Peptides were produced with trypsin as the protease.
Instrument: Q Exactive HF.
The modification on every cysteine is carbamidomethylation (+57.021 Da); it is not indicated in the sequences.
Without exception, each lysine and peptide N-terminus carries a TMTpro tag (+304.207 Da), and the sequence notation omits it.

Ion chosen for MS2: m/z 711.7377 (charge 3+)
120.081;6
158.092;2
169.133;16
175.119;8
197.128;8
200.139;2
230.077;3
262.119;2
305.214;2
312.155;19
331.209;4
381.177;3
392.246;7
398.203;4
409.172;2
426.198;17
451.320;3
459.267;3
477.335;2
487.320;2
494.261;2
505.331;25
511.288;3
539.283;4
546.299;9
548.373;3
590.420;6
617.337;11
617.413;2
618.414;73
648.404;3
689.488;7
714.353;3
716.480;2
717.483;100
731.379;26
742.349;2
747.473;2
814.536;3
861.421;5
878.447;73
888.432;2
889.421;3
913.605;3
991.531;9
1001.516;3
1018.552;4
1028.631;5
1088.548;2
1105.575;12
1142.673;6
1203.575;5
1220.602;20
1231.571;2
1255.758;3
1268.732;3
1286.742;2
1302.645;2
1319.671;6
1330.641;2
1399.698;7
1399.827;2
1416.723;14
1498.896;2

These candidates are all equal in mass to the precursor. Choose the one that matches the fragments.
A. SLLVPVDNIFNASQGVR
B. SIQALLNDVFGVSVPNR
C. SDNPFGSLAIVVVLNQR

The peptide is SLLVPVDNIFNASQGVR (A).

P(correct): 99%
Assignments: 175.119 y1, 331.209 y3, 459.267 y4, 546.299 y5, 617.337 y6, 731.379 y7, 878.447 y8, 991.531 y9, 1105.575 y10, 1220.602 y11, 1319.671 y12, 1416.723 y13, 392.246 b1, 505.331 b2, 618.414 b3, 717.483 b4, 814.536 b5, 913.605 b6, 1028.631 b7, 1142.673 b8, 1255.758 b9, 158.092 y1-NH3, 714.353 y7-NH3, 861.421 y8-NH3, 1088.548 y10-NH3, 1203.575 y11-NH3, 1302.645 y12-NH3, 1399.698 y13-NH3, 487.320 b2-H2O, 477.335 a2, 590.420 a3, 689.488 a4, 169.133 VP-CO internal, 197.128 VP internal, 230.077 DN internal, 262.119 FN internal, 312.155 PVD internal, 426.198 PVDN internal, 539.283 PVDNI internal, 120.081 imm F, 305.214 whole tag